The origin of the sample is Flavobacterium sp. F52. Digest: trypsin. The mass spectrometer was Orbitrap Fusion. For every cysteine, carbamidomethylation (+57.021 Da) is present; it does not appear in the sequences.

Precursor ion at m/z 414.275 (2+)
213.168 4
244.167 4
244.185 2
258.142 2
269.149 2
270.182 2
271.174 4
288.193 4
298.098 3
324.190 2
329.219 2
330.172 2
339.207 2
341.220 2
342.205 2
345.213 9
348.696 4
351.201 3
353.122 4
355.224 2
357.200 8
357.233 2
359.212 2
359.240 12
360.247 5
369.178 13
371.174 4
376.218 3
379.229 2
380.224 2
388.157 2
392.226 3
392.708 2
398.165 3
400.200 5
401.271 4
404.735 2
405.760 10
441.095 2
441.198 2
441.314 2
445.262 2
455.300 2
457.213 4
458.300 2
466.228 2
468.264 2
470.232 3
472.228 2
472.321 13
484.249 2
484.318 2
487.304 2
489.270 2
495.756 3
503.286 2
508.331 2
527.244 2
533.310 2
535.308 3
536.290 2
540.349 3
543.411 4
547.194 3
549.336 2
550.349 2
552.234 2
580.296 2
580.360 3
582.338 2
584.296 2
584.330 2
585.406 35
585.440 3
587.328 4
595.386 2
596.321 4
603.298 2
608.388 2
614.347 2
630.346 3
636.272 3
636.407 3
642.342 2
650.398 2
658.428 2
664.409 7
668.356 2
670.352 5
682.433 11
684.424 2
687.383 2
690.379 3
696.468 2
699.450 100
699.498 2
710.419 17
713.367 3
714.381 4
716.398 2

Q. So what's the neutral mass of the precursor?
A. That works out to 826.535 Da: (m/z − 1.00728) × 2.

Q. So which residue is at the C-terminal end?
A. Arginine, symbol R.

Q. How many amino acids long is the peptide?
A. 7 residues long.

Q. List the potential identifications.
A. KNLLALR [probable, 85%]; alternatively KNILALR [unlikely, 15%]
The sequence fits with Ile and with Leu.

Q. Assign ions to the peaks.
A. 271.174 -> y2-NH3 | 341.220 -> internal NLL | 359.240 -> y3 | 405.760 -> prec-NH3²⁺ | 455.300 -> y4-NH3 | 472.321 -> y4 | 540.349 -> b5 | 585.406 -> y5 | 636.407 -> b6-NH3 | 699.450 -> y6

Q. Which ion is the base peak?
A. Ion y6 is the peak at m/z 699.450: the last 6 residues (NLLALR), charge 1+.

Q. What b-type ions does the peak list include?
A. b5.

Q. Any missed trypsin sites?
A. 1, namely after K1.